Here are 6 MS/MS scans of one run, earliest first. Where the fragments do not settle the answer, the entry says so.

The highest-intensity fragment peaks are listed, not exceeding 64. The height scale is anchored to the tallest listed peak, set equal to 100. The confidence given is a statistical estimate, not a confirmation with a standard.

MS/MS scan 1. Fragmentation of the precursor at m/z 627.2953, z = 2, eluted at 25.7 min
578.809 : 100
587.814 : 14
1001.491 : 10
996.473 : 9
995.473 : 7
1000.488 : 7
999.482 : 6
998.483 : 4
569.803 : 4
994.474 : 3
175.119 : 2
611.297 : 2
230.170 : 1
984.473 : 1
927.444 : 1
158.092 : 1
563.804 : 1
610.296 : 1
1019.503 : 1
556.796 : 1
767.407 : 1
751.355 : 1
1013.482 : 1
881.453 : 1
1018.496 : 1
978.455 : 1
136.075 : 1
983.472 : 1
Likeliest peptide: (+304.21)-TAS(+79.97)GYGGTR (possible); or (+304.21)-T(+79.97)ASGYGGTR (unlikely)
The site of the modification is ambiguous.
Interpreted peaks (top candidate): y1 (175.119) | y6 (610.296) | y1-NH3 (158.092) | imm Y (136.075)

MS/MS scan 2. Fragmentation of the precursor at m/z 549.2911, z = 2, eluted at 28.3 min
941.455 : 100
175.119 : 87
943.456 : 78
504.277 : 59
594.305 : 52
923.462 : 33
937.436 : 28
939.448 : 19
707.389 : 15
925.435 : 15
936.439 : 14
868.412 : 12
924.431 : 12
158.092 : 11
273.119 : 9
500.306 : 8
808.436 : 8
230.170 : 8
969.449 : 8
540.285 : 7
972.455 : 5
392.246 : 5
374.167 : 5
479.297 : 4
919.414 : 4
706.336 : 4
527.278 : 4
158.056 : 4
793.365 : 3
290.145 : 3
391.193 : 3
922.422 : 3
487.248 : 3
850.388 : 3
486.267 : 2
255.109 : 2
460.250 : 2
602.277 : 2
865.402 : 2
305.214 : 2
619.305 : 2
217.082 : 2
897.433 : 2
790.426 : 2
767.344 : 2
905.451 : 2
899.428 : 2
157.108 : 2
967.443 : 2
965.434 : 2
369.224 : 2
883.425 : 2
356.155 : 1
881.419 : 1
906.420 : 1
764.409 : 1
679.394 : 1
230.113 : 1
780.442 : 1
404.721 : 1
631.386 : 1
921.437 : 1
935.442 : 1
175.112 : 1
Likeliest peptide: (+304.21)-SSDLTDR (confident)
Interpreted peaks: y1 (175.119) | y2 (290.145) | y3 (391.193) | y4 (504.277) | y5 (619.305) | y6 (706.336) | b1 (392.246) | b3 (594.305) | b4 (707.389) | b5 (808.436) | b6 (923.462) | y1-H2O (157.108) | y1-NH3 (158.092) | y2-NH3 (273.119) | y3-NH3 (374.167) | y4-H2O (486.267) | y4-NH3 (487.248) | y5-NH3 (602.277) | b5-H2O (790.426) | b6-H2O (905.451) | a4 (679.394) | a5 (780.442) | precursor-H2O 2+ (540.285) | int(TD) (217.082) | intact tag (305.214)

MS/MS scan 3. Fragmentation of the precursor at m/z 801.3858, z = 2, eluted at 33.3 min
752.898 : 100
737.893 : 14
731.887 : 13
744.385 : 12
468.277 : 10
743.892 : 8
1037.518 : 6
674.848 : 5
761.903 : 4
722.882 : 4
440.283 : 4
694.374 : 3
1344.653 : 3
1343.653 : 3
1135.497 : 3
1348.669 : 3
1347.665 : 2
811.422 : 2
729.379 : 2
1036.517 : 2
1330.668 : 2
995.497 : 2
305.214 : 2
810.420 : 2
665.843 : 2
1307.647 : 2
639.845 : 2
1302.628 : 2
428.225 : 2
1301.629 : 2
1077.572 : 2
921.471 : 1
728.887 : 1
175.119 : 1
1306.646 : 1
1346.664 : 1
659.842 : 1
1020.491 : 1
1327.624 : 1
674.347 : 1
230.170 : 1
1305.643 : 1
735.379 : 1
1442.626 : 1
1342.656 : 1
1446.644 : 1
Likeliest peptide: (+304.21)-YPEPERPS(+79.97)SR (possible); or (+304.21)-YPEPERPSS(+79.97)R (unlikely)
The site of the modification is ambiguous.
Interpreted peaks (top candidate): y1 (175.119) | b1 (468.277) | b3 (694.374) | y4-H3PO4 (428.225) | y7-H3PO4 (810.420) | y9-H3PO4 (1036.517) | a1 (440.283) | intact tag (305.214)

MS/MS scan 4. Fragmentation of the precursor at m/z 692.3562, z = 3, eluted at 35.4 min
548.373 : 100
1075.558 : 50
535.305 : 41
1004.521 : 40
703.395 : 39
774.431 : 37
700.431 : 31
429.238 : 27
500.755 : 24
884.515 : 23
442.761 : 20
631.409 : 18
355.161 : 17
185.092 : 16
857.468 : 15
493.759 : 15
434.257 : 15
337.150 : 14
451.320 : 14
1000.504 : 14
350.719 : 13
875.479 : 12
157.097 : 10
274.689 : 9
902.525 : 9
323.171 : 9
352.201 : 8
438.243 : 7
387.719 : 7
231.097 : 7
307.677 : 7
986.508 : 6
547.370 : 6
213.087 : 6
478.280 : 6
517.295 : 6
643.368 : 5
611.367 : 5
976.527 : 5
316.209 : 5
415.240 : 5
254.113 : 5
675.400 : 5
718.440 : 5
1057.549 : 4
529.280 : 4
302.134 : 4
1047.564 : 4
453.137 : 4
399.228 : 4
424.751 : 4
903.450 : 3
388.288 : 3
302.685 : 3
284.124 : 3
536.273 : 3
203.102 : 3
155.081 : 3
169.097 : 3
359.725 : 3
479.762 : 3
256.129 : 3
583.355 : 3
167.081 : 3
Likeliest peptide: (+304.21)-ETPAATEAPSST(+79.97)PK(+304.21) (confident)
Interpreted peaks: y1 (451.320) | y2 (548.373) | y2 2+ (274.689) | y5 (903.450) | y6 (1000.504) | y6 2+ (500.755) | y7 2+ (536.273) | b1 (434.257) | b2 (535.305) | b4 (703.395) | b5 (774.431) | b6 (875.479) | b7 (1004.521) | b8 (1075.558) | y3-H3PO4 (631.409) | y3-H3PO4 2+ (316.209) | y4-H3PO4 (718.440) | y4-H3PO4 2+ (359.725) | y6-H3PO4 (902.525) | b2-H2O (517.295) | b6-H2O (857.468) | b7-H2O (986.508) | b8-H2O (1057.549) | a4 (675.400) | a7 (976.527) | a8 (1047.564) | int(PS-CO) (157.097) | int(PS-H2O) (167.081) | int(PA) (169.097) | int(PS) (185.092) | int(TE-CO) (203.102) | int(TE-H2O) (213.087) | int(TE) (231.097) | int(APS) (256.129) | int(ATE-H2O) (284.124) | int(ATE) (302.134) | int(PSST(+79.97)) (453.137)

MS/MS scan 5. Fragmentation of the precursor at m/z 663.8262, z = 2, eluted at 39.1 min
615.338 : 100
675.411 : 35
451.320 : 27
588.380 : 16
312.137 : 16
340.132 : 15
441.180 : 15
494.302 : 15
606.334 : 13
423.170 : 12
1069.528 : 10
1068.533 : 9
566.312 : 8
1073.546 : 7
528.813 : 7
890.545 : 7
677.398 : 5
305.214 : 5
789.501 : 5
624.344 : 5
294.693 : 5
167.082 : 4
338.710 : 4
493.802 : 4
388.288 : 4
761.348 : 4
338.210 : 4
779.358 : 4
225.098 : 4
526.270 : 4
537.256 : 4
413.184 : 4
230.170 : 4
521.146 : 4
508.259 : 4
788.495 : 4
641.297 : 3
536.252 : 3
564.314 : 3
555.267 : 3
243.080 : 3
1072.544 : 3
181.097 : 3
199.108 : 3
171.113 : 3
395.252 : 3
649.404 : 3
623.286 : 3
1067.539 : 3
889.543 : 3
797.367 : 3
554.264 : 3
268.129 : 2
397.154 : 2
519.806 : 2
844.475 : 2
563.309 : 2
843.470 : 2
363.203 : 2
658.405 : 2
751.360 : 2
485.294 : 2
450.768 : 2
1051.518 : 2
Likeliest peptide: (+42.01)-MS(+79.97)PTISHK(+304.21) (confident)
Interpreted peaks: y1 (451.320) | y2 (588.380) | y3 (675.411) | y4 (788.495) | y5 (889.543) | y6 2+ (493.802) | b2-H3PO4 (243.080) | b3-H3PO4 (340.132) | b4-H3PO4 (441.180) | b4-H2O (521.146) | b5-H3PO4 (554.264) | b6-H3PO4 (641.297) | intact tag (305.214)

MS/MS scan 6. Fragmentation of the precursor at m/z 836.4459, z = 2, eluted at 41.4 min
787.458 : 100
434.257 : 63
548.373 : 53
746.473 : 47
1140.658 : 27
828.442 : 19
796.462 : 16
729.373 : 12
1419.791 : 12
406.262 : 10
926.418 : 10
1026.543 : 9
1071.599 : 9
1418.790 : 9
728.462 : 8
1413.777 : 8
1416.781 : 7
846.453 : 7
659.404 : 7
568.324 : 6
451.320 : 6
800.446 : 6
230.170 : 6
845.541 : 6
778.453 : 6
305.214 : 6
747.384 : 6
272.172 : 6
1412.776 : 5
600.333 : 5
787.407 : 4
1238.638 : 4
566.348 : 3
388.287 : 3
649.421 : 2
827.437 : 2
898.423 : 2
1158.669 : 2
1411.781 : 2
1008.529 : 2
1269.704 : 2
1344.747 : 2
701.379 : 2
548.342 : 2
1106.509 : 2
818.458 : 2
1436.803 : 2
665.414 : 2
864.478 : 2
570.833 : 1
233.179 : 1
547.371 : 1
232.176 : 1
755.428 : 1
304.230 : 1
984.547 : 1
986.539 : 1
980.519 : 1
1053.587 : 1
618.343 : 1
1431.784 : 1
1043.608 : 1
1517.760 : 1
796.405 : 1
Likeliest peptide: (+304.21)-EPS(+79.97)EVPTPK(+304.21) (confident)
Interpreted peaks: y1 (451.320) | y2 (548.373) | y3 (649.421) | y4 (746.473) | y5 (845.541) | y8 (1238.638) | b1 (434.257) | b5 (926.418) | y4-H2O (728.462) | y7-H3PO4 (1043.608) | y8-H3PO4 (1140.658) | y8-H3PO4 2+ (570.833) | b3-H3PO4 (600.333) | b4-H3PO4 (729.373) | b5-H3PO4 (828.442) | b7-H3PO4 (1026.543) | b7-H2O (1106.509) | a1 (406.262) | a5 (898.423) | precursor-H3PO4 2+ (787.458) | precursor-H2O 2+ (827.437) | intact tag (305.214)

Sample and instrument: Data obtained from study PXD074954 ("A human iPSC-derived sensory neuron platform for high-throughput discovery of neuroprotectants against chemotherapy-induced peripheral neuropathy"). The sample material stems from Homo sapiens. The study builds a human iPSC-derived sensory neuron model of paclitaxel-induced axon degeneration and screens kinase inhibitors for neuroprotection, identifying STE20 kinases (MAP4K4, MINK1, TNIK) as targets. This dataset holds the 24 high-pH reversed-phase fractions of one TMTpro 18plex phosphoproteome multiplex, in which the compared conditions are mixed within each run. Digestion of the proteins employed trypsin. How were the spectra acquired? On Orbitrap Ascend, using HCD.